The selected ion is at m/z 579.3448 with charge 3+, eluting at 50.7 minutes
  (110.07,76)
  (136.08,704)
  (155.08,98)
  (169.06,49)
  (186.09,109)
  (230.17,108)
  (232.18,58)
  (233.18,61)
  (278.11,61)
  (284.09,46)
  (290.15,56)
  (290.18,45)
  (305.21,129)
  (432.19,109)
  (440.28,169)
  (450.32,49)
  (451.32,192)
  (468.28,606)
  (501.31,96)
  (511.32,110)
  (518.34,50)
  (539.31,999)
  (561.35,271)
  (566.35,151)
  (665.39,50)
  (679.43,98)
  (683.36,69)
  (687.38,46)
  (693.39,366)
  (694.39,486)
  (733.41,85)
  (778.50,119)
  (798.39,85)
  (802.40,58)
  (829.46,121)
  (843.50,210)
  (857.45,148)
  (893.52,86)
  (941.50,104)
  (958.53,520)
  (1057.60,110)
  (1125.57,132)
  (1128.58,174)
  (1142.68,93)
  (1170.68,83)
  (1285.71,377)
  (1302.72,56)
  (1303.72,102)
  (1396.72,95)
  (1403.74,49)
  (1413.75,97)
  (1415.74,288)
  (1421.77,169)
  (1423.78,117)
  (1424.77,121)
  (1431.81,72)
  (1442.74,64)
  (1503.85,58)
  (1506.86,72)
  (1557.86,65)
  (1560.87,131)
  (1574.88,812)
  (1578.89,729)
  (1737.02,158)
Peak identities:
ion	m/z
y1	451.32
y2	566.35
y3	679.43
y4	778.50
y5	893.52
b2	518.34
b5	843.50
b6	958.53
b7	1057.60
b8	1170.68
b9	1285.71
b2-NH3	501.31
b6-NH3	941.50
a8	1142.68
cleaved tag	305.21
First choice: (tmtpro)-GRPLDDVIDK(tmtpro)
Certainty: 99%
Modifications: a TMTpro tag on the N-terminus and a TMTpro tag on K10
Calculated mass: 1735.0125 Da
Error: +0.0 ppm
Cleavages seen: 6 of 9
Observed mass: 1735.013 Da

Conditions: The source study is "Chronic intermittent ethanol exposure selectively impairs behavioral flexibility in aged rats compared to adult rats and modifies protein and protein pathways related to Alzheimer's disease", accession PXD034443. Sample from Rattus norvegicus. The sample: material: hippocampus; time: aged (70 weeks old at start); tmt mix: ethanol gavage and water gavage rats; fraction: 23. Digested with trypsin. Data were collected on Q Exactive HF.